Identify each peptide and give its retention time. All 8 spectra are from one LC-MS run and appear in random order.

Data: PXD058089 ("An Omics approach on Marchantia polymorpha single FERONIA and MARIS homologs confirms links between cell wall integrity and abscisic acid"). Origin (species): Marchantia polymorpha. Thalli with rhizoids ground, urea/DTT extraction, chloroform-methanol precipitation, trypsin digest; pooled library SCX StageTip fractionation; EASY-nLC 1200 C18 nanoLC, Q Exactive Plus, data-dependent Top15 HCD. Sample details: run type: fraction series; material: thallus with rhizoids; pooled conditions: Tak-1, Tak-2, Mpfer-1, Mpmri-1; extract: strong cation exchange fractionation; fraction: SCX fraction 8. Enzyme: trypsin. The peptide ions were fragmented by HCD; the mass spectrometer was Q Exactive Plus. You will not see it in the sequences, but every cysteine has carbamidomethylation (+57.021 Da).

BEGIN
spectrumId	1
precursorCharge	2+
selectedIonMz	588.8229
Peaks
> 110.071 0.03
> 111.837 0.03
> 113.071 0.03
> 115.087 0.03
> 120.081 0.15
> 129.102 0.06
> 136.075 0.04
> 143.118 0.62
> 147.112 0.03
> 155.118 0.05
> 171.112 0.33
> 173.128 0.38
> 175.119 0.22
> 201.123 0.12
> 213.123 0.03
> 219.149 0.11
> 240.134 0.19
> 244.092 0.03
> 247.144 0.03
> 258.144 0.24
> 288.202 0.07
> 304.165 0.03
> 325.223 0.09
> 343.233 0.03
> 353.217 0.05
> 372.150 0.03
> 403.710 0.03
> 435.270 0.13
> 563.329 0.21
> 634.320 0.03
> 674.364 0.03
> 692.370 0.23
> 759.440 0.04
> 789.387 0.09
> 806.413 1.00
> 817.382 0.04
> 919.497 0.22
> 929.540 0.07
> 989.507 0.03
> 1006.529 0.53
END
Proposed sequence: GLSINEQFLR (confidence 99%)
Interpreted peaks: 120.081 (F immonium), 143.118 (a(2)), 171.112 (b(2)), 173.128 (internal LS-CO), 175.119 (y(1)), 201.123 (internal LS), 240.134 (b(3)-H2O), 244.092 (internal NE), 258.144 (b(3)), 288.202 (y(2)), 353.217 (b(4)-H2O), 372.150 (internal NEQ), 403.710 (y(6)++), 435.270 (y(3)), 563.329 (y(4)), 674.364 (y(5)-H2O), 692.370 (y(5)), 789.387 (y(6)-NH3), 806.413 (y(6)), 919.497 (y(7)), 989.507 (y(8)-NH3), 1006.529 (y(8))
tR = 76.6 min

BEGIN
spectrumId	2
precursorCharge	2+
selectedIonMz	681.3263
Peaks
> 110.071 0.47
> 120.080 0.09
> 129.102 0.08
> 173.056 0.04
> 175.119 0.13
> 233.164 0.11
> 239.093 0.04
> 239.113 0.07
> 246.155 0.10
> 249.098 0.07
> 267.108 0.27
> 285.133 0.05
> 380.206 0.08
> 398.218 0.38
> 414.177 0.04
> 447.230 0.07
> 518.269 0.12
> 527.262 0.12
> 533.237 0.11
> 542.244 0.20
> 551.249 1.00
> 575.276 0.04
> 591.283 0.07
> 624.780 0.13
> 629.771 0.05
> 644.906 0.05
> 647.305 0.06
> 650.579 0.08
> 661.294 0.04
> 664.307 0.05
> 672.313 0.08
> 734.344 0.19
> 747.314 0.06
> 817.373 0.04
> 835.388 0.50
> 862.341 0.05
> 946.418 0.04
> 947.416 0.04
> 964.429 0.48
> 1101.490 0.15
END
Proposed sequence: LFHETSEASGGAR (confidence 99%)
Interpreted peaks: 110.071 (H immonium), 120.080 (F immonium), 175.119 (y(1)), 233.164 (a(2)), 239.113 (internal HE-CO), 246.155 (y(2)), 249.098 (internal HE-H2O), 267.108 (internal HE), 285.133 (internal FH), 380.206 (b(3)-H2O), 398.218 (b(3)), 414.177 (internal FHE), 447.230 (y(5)), 518.269 (y(6)), 527.262 (b(4)), 542.244 (y(11)-H2O++), 551.249 (y(11)++), 624.780 (y(12)++), 647.305 (y(7)), 672.313 (precursor-H2O++), 734.344 (y(8)), 817.373 (y(9)-H2O), 835.388 (y(9)), 946.418 (y(10)-H2O), 947.416 (y(10)-NH3), 964.429 (y(10)), 1101.490 (y(11))
tR = 24.4 min

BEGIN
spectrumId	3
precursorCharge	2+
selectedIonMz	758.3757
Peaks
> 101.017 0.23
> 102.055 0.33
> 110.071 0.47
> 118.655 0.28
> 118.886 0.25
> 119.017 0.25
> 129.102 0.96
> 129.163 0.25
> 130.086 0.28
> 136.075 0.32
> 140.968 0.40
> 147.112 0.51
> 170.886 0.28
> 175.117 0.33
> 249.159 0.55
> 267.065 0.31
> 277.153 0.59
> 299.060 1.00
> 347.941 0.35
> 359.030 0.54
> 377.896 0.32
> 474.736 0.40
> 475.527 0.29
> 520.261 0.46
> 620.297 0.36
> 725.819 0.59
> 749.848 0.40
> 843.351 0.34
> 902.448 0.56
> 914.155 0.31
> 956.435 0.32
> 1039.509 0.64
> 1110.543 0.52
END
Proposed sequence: LYEAHNDIVNAEK (confidence 99%)
Interpreted peaks: 102.055 (E immonium), 110.071 (H immonium), 129.102 (y(1)-H2O), 130.086 (y(1)-NH3), 136.075 (Y immonium), 147.112 (y(1)), 249.159 (a(2)), 277.153 (b(2)), 520.261 (y(9)++), 620.297 (y(11)++), 749.848 (precursor-NH3++), 843.351 (b(7)), 902.448 (y(8)), 956.435 (b(8)), 1039.509 (y(9)), 1110.543 (y(10))
tR = 40.5 min

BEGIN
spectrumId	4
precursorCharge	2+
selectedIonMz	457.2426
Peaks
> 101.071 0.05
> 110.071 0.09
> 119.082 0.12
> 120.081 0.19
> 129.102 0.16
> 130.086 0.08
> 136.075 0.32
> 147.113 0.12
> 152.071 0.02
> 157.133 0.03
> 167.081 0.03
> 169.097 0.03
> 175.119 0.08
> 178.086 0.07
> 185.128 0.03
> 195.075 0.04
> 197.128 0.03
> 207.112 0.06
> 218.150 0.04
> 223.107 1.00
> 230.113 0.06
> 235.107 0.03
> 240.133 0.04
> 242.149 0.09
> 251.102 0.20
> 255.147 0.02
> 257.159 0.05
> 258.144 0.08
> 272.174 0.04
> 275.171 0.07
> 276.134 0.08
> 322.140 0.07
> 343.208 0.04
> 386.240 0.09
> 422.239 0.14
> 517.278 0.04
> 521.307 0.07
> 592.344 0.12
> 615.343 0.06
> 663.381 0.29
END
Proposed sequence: SYAAVFQK (confidence 99%)
Interpreted peaks: 101.071 (Q immonium), 120.081 (F immonium), 129.102 (y(1)-H2O), 130.086 (y(1)-NH3), 136.075 (Y immonium), 147.113 (y(1)), 207.112 (internal YA-CO), 223.107 (a(2)), 235.107 (internal YA), 242.149 (internal AAV), 251.102 (b(2)), 257.159 (y(2)-H2O), 258.144 (y(2)-NH3), 275.171 (y(2)), 276.134 (internal FQ), 322.140 (b(3)), 422.239 (y(3)), 521.307 (y(4)), 592.344 (y(5)), 663.381 (y(6))
tR = 45.8 min

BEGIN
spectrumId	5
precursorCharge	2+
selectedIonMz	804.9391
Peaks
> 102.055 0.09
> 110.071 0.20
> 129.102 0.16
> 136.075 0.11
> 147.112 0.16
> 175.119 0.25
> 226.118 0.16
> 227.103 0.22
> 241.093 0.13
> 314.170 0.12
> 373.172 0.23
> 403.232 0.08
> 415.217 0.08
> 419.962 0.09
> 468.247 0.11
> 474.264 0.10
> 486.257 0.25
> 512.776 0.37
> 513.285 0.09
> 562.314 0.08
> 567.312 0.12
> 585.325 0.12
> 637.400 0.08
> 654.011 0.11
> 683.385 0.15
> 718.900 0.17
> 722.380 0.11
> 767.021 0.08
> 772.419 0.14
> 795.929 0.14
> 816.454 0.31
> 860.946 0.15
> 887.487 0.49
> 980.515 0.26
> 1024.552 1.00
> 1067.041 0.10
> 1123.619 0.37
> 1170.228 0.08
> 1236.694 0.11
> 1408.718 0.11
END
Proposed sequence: ATAELVHATQLAVER (confidence 99%)
Interpreted peaks: 102.055 (E immonium), 110.071 (H immonium), 175.119 (y(1)), 226.118 (b(3)-H2O), 314.170 (internal AEL), 373.172 (b(4)), 403.232 (y(3)), 415.217 (internal TAEL), 468.247 (b(5)-H2O), 474.264 (y(4)), 486.257 (b(5)), 512.776 (y(9)++), 562.314 (y(10)++), 567.312 (b(6)-H2O), 585.325 (b(6)), 683.385 (y(12)++), 718.900 (y(13)++), 722.380 (b(7)), 795.929 (precursor-H2O++), 816.454 (y(7)), 887.487 (y(8)), 1024.552 (y(9)), 1123.619 (y(10)), 1236.694 (y(11))
tR = 64.6 min

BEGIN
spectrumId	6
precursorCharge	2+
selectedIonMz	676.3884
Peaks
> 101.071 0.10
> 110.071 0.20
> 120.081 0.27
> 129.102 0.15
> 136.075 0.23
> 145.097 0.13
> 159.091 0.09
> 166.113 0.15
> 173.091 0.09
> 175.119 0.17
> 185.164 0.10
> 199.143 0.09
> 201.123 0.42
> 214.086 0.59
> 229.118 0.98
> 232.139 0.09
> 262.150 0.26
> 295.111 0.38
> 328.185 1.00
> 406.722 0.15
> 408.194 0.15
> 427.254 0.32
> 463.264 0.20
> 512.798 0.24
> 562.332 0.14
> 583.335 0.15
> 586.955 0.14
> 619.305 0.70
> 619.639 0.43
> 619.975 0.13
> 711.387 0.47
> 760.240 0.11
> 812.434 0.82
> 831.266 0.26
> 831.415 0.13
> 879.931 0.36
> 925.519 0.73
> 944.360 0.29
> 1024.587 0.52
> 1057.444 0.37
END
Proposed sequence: DLVVLTGAHTIGR (confidence 99%)
Interpreted peaks: 110.071 (H immonium), 175.119 (y(1)), 199.143 (internal VV), 201.123 (a(2)), 229.118 (b(2)), 232.139 (y(2)), 328.185 (b(3)), 406.722 (y(8)++), 427.254 (b(4)), 463.264 (y(9)++), 512.798 (y(10)++), 562.332 (y(11)++), 583.335 (y(5)), 711.387 (y(7)), 812.434 (y(8)), 925.519 (y(9)), 1024.587 (y(10))
tR = 70.7 min

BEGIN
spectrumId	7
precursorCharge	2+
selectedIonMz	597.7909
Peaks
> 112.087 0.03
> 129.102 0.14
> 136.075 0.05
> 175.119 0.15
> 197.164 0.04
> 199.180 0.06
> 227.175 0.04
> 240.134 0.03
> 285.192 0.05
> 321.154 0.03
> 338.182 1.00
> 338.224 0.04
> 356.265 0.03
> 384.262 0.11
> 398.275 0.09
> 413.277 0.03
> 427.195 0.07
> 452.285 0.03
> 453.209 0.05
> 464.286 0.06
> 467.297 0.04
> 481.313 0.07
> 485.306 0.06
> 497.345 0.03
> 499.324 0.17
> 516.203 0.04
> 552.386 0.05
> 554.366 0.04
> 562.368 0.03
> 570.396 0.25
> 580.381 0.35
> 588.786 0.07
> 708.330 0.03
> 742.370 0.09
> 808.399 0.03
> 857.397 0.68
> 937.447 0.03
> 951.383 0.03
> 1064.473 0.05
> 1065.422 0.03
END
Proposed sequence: IIDREDDYR (confidence 98%)
Interpreted peaks: 112.087 (R-NH3 immonium), 136.075 (Y immonium), 175.119 (y(1)), 199.180 (a(2)), 227.175 (b(2)), 321.154 (y(2)-NH3), 338.182 (y(2)), 427.195 (y(6)++), 453.209 (y(3)), 516.203 (internal DRED), 588.786 (precursor-H2O++), 742.370 (b(6)), 857.397 (b(7)), 951.383 (y(7)-NH3)
tR = 25.9 min

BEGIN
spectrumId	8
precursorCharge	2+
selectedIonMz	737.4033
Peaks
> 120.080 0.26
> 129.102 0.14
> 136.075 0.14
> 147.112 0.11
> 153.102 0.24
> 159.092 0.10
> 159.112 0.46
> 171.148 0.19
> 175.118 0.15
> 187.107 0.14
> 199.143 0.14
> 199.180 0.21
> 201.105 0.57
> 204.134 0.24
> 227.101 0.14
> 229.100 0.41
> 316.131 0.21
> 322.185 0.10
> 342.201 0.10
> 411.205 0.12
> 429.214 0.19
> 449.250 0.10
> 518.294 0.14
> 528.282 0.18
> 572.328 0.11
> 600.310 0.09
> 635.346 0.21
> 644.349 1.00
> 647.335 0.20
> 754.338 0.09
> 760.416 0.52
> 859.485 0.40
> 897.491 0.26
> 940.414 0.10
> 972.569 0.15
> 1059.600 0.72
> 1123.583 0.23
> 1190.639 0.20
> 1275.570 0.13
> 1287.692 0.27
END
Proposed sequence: SVPMSLVLENSIGK (confidence 99%)
Interpreted peaks: 129.102 (y(1)-H2O), 147.112 (y(1)), 159.112 (a(2)), 187.107 (b(2)), 201.105 (internal PM-CO), 204.134 (y(2)), 229.100 (internal PM), 316.131 (internal PMS), 342.201 (internal VLE), 429.214 (internal PMSL), 518.294 (y(5)), 528.282 (internal PMSLV), 635.346 (y(12)-H2O++), 644.349 (y(12)++), 647.335 (y(6)), 760.416 (y(7)), 859.485 (y(8)), 972.569 (y(9)), 1059.600 (y(10)), 1190.639 (y(11)), 1287.692 (y(12))
tR = 83.6 min